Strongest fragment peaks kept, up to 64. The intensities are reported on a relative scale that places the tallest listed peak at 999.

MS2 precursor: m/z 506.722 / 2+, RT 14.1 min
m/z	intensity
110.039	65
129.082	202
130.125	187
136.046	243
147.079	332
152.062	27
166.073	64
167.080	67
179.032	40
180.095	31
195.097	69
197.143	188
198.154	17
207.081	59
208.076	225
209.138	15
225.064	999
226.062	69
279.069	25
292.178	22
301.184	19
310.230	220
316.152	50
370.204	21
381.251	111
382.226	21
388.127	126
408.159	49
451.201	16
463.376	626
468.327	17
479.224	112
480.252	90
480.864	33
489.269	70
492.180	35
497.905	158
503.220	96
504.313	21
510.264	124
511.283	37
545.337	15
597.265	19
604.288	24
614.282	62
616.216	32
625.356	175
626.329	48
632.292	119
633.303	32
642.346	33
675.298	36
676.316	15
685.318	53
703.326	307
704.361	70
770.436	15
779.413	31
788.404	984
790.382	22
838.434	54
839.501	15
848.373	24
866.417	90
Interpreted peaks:
510.264,y4+
ID: SHYDEAYK
Probability correct: 60%
Other candidates: none of these (prob. 40%)
Neutral mass: 1011.429 Da

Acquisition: Conditions of this sample: run type: standard. The fragmentation method was HCD. Sample: chemically synthesised peptides.